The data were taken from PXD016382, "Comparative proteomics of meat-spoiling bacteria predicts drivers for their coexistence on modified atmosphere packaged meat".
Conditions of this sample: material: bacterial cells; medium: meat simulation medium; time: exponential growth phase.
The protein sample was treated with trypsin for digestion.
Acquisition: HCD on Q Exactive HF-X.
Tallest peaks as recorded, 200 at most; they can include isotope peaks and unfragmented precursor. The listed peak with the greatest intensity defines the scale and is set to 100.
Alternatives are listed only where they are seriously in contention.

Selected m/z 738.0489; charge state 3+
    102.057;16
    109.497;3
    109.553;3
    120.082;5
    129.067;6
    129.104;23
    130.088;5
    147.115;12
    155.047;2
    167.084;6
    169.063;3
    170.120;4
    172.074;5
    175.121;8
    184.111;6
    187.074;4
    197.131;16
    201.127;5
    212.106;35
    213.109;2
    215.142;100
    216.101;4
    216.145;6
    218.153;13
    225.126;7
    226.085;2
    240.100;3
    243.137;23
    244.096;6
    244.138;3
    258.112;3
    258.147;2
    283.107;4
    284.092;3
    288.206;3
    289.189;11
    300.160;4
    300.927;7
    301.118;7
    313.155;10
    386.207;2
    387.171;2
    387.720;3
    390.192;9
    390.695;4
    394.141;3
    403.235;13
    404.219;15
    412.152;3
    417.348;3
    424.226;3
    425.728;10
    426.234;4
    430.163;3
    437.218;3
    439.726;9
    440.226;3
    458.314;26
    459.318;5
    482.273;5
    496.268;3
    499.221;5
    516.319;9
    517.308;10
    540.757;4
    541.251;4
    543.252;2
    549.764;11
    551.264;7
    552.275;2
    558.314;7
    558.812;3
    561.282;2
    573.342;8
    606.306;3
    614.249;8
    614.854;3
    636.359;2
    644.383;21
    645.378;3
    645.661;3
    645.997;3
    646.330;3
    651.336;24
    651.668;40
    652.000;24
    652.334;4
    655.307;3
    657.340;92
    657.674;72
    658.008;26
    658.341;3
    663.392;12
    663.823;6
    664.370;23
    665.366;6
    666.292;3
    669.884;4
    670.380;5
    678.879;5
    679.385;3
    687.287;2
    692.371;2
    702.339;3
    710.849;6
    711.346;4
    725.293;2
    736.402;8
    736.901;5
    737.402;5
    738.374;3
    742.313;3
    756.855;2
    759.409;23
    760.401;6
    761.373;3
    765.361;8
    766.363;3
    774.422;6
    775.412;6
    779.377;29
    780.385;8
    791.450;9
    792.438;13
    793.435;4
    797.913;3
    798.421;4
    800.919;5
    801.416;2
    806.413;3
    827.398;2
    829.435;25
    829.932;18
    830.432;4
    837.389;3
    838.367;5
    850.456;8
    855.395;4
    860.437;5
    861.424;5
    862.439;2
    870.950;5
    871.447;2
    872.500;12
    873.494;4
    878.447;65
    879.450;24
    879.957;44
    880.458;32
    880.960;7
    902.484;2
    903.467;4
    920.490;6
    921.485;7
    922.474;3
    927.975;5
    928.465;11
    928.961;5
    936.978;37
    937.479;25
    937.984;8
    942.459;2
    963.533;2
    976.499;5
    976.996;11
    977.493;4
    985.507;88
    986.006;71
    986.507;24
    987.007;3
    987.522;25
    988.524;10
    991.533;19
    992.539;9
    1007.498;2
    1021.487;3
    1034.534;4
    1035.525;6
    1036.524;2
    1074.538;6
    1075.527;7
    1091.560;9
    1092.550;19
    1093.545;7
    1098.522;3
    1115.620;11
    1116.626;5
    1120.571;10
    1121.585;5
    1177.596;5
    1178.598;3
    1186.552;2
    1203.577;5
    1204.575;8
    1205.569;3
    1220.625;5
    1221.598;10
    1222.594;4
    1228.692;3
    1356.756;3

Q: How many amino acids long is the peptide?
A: Number of residues: 20.

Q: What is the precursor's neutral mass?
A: 2211.125 Da, i.e. (m/z − 1.00728) × 3.

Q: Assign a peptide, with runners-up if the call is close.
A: EIPNTGEDQLKDLDADGIIR
Confidence: 99%
Other candidates: none found

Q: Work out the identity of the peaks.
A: 102.057: a1, 169.063: int GE-H2O, 175.121: y1, 184.111: int PN-CO, 187.074: int GE, 212.106: int PN, 213.109: int PN M+1, 215.142: a2, 216.101: int NT, 216.145: a2 M+1, 225.126: b2-H2O, 243.137: b2, 244.096: int DQ, 244.138: b2 M+1, 288.206: y2, 313.155: int PNT, 430.163: int GEDQ, 458.314: y4, 459.318: y4 M+1, 499.221: int PNTGE, 558.314: y10++, 558.812: y10++ M+1, 573.342: y5, 614.249: int PNTGED, 614.854: y11++, 644.383: y6, 657.340: y18+++, 657.674: y18+++ M+1, 658.008: y18+++ M+2, 658.341: y18+++ M+3, 669.884: y12-H2O++, 670.380: y12-H2O++ M+1, 678.879: y12++, 679.385: y12++ M+1, 736.402: y13++, 736.901: y13++ M+1, 737.402: y13++ M+2, 759.409: y7, 800.919: y14++, 801.416: y14++ M+1, 829.435: y15++, 829.932: y15++ M+1, 830.432: y15++ M+2, 838.367: b8-H2O, 870.950: y16-H2O++, 871.447: y16-H2O++ M+1, 872.500: y8, 879.957: y16++, 880.458: y16++ M+1, 880.960: y16++ M+2, 927.975: y17-H2O++, 928.465: y17-NH3++, 928.961: y17-NH3++ M+1, 936.978: y17++, 937.479: y17++ M+1, 937.984: y17++ M+2, 976.499: y18-H2O++, 976.996: y18-NH3++, 977.493: y18-NH3++ M+1, 985.507: y18++, 986.006: y18++ M+1, 986.507: y18++ M+2, 987.007: y18++ M+3, 987.522: y9, 988.524: y9 M+1, 1115.620: y10, 1116.626: y10 M+1, 1356.756: y12
Looks chimeric with: LGEHNIDVLEGNEQFINAAK [z=3] - 147.115: y1, 218.153: y2, 289.189: y3, 300.160: b3, 403.235: y4, 437.218: b4, 516.319: y5, 551.264: b5, 663.392: y6, 779.377: b7, 791.450: y7, 878.447: b8, 920.490: y8, 991.533: b9, 1034.534: y9, 1091.560: y10, 1120.571: b10, 1177.596: b11